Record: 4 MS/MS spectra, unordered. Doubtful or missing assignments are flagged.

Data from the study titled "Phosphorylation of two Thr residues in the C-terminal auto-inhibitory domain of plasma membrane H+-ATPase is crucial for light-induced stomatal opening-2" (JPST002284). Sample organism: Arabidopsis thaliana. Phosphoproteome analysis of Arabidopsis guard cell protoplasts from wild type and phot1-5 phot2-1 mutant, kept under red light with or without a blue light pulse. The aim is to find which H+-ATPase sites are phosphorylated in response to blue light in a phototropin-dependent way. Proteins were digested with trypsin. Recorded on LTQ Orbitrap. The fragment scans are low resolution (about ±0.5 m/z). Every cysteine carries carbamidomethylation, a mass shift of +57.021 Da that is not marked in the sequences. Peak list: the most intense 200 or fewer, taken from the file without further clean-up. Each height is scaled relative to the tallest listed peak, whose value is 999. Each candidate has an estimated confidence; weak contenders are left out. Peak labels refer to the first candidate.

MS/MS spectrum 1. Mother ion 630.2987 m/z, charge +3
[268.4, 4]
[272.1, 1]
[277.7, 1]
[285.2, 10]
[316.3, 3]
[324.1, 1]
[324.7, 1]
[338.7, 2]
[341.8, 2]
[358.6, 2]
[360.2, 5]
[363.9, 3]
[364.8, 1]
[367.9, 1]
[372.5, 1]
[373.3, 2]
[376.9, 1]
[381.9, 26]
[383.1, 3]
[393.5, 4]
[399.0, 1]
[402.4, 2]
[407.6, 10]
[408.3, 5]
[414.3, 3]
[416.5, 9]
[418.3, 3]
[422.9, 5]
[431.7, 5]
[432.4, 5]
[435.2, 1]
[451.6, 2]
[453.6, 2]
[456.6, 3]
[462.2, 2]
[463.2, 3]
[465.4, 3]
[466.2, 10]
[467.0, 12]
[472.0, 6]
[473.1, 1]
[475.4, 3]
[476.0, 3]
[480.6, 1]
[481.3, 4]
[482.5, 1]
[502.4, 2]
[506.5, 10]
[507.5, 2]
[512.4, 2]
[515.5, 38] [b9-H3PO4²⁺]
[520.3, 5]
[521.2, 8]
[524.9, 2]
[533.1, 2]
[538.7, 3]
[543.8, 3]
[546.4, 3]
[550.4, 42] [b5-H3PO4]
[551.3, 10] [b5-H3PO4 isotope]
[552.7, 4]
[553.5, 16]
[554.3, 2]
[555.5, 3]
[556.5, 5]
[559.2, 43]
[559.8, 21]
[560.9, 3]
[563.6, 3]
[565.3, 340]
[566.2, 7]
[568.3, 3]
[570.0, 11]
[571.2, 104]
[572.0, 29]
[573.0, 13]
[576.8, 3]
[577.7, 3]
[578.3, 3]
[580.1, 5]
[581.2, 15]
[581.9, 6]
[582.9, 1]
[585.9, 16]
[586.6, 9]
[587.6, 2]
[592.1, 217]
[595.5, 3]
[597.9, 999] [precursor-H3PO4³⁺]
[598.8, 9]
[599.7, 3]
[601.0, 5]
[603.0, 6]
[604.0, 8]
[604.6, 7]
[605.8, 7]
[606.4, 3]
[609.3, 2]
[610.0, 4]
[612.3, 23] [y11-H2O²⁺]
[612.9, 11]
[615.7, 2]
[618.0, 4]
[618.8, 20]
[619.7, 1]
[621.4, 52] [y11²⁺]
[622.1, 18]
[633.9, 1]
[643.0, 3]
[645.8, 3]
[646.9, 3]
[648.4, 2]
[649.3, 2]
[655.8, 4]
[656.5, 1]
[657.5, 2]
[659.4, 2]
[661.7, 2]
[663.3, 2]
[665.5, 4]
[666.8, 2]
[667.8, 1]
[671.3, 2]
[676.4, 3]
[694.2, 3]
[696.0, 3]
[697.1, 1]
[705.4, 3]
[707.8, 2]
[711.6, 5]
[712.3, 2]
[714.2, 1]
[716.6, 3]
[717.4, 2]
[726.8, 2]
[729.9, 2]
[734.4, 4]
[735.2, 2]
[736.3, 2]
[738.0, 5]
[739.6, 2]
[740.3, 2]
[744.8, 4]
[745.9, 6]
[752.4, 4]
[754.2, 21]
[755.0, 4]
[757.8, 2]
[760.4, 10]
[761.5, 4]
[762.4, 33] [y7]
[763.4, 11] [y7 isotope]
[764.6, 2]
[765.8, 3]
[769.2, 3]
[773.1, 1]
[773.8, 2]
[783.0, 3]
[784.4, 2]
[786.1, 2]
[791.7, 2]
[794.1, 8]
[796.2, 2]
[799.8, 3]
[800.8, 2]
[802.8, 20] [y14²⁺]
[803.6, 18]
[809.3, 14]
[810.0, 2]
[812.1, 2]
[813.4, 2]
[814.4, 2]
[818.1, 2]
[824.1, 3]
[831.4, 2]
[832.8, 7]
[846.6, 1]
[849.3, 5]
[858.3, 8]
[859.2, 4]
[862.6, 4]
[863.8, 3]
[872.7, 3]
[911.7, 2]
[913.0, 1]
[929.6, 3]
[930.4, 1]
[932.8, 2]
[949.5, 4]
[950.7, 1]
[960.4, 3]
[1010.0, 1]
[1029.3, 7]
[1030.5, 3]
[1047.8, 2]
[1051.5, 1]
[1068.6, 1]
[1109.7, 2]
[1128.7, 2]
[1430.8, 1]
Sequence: RKPVS(ph)PSQS(ph)PTGFGKR
Chance of being right: 0.70
Not ruled out: RKPVS(ph)PS(ph)QSPTGFGKR (0.15); another sequence or form (0.15)
The fragments leave the site open.

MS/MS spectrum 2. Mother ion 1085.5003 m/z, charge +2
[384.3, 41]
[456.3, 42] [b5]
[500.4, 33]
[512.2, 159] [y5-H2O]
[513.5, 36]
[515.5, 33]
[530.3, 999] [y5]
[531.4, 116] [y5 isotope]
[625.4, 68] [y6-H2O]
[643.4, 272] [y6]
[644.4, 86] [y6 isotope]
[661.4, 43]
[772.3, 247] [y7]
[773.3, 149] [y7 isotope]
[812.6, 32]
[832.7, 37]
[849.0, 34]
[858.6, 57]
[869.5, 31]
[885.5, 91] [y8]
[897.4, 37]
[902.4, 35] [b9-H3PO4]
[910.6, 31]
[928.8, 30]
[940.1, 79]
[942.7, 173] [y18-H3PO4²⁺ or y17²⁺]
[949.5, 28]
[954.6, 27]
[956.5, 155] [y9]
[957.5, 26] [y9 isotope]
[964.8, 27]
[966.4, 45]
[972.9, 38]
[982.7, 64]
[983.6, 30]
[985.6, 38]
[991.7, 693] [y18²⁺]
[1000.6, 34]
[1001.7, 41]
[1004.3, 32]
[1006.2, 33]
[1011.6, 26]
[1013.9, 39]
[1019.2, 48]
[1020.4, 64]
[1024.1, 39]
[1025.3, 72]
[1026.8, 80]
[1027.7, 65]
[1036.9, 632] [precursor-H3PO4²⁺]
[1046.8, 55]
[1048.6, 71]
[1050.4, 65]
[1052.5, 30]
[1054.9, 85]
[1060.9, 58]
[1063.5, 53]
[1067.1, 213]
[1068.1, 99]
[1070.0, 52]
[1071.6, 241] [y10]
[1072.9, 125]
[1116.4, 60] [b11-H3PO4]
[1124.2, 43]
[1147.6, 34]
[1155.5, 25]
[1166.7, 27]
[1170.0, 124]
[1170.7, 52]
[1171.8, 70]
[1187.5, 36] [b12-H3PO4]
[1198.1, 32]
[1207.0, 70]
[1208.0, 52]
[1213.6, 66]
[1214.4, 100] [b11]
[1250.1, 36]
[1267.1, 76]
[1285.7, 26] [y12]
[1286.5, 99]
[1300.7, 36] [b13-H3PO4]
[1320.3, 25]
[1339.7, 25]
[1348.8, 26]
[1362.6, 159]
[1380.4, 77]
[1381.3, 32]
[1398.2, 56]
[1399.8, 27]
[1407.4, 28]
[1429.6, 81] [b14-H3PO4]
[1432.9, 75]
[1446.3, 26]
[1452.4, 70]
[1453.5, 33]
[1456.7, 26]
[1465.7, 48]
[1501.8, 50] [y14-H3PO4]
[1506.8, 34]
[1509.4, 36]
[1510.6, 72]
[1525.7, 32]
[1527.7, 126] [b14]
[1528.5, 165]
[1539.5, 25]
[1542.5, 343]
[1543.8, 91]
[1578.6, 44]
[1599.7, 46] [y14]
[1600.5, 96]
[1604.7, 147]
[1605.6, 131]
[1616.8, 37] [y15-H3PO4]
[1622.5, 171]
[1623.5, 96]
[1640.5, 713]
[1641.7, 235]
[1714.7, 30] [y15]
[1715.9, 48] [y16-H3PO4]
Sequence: TSPAVDS(ph)FDVDALEIPGTQK
Chance of being right: 0.99
Modifications: phosphorylation on S7
Monoisotopic mass: 2168.9879 Da
Bond coverage: 10 of 19

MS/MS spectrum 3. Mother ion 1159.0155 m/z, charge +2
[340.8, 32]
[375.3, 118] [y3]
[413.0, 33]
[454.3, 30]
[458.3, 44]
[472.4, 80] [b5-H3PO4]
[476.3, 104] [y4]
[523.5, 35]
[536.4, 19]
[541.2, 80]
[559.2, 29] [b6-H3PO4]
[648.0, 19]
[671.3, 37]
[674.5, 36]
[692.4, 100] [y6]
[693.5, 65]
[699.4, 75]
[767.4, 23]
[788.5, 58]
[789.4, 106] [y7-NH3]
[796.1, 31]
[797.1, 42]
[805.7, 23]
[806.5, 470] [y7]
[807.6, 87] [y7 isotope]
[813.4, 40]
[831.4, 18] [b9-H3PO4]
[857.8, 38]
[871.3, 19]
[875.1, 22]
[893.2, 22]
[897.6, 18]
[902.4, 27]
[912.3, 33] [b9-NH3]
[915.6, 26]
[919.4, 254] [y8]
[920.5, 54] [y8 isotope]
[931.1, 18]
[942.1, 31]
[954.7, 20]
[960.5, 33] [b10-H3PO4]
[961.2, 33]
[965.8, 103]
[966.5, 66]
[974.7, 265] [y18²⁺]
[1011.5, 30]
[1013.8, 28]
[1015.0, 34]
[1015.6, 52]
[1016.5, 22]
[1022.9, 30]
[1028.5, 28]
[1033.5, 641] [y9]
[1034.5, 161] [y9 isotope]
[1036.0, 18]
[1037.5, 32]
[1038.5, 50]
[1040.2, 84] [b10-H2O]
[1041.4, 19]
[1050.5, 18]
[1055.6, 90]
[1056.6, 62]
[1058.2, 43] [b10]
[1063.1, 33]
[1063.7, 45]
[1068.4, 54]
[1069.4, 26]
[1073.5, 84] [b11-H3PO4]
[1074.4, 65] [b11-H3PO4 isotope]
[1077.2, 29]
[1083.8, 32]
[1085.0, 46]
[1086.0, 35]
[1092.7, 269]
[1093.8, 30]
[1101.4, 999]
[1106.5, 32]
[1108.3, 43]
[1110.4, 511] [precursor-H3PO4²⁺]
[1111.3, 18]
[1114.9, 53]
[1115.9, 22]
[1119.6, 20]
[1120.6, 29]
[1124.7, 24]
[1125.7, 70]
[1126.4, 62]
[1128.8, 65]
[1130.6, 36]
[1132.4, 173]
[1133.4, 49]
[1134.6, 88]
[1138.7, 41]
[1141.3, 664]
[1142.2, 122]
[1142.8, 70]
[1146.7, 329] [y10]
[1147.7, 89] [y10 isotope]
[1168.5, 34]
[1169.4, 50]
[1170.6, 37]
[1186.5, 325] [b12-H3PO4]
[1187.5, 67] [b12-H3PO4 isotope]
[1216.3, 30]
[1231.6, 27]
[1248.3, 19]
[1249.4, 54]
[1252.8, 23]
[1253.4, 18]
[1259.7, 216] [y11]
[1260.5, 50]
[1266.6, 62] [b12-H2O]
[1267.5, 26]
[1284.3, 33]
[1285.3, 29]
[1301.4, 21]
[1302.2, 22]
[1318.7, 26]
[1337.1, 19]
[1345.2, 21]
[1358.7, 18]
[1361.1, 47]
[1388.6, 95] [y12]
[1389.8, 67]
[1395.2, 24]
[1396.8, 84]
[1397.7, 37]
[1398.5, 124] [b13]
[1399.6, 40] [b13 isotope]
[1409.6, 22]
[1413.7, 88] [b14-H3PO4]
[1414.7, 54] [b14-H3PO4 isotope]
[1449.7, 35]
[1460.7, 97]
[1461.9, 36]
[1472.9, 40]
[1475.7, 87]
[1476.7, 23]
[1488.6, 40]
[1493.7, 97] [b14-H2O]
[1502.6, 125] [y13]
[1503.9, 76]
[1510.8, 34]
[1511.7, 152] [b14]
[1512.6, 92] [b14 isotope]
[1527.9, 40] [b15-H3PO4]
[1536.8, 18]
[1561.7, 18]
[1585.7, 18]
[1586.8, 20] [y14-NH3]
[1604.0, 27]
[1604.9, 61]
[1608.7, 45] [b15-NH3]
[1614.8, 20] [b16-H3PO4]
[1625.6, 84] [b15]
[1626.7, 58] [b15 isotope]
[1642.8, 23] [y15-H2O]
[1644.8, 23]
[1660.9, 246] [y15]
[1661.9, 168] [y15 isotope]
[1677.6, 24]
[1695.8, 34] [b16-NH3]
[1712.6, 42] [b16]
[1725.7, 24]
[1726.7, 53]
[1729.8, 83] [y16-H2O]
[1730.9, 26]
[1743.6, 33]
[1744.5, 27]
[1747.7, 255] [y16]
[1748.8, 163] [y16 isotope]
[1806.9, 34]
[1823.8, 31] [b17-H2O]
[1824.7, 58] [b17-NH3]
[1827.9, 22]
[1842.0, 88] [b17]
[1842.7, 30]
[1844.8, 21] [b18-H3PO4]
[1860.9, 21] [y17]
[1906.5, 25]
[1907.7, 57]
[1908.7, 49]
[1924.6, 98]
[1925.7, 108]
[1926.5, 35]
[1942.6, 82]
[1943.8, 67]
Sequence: SS(ph)DSLSGTNELLNINSETPMK
Chance of being right: 0.40
Not ruled out: S(ph)SDSLSGTNELLNINSETPMK (0.35); SSDS(ph)LSGTNELLNINSETPMK (0.20)
The fragments leave the site open.

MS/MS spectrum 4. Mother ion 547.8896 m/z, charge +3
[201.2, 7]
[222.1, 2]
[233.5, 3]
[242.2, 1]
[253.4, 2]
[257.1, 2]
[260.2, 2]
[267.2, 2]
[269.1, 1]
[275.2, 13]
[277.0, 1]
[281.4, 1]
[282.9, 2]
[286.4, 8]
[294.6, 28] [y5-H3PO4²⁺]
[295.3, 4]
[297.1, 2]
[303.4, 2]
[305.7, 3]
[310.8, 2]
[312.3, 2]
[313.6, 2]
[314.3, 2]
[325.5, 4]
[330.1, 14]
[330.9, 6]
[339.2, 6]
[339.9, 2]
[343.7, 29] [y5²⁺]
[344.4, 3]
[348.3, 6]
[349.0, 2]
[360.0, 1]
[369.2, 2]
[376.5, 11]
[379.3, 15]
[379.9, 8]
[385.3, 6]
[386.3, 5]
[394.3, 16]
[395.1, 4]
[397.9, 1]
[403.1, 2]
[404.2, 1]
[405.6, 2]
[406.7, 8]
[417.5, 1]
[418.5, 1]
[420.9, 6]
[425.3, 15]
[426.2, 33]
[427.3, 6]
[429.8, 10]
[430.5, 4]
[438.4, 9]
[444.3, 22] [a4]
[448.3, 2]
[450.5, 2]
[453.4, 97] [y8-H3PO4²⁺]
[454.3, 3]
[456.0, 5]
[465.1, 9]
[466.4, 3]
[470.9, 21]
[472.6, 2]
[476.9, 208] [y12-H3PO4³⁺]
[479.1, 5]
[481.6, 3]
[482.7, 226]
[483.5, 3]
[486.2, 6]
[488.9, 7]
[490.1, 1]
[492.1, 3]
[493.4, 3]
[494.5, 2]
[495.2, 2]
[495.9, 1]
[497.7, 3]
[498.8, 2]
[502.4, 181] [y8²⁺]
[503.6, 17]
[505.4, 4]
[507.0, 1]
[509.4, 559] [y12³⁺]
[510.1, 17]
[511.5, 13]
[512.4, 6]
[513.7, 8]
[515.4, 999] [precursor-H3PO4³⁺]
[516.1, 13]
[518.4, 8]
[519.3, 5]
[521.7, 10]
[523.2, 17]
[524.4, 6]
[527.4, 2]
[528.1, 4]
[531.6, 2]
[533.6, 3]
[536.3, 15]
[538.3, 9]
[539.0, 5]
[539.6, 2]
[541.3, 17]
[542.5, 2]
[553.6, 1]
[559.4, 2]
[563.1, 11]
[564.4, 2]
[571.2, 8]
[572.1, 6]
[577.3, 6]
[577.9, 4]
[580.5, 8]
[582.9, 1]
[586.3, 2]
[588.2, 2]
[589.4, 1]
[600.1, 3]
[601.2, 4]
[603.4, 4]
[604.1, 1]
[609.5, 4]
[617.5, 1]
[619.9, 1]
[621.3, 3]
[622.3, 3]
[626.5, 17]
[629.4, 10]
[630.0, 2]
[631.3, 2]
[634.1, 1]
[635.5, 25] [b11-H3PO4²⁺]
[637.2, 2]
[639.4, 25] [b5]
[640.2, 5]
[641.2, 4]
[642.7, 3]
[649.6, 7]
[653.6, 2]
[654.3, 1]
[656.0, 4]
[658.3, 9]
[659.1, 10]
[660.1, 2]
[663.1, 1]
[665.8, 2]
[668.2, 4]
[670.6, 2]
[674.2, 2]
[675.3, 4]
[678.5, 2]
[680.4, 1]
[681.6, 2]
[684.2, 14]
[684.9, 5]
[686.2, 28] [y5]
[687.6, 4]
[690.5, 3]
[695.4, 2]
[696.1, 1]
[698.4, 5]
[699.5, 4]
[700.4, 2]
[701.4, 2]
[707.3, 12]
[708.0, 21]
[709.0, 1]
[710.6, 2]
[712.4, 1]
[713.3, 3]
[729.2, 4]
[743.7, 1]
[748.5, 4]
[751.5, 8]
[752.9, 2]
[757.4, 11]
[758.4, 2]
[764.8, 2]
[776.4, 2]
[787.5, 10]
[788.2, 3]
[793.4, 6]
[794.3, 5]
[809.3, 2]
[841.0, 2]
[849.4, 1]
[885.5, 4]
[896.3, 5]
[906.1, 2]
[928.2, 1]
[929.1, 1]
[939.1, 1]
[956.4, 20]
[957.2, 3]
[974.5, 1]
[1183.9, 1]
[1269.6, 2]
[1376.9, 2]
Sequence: DIRSS(ph)PGYS(ph)DEKK
Chance of being right: 0.80
Not ruled out: DIRS(ph)SPGYS(ph)DEKK (0.20)
The fragments leave the site open.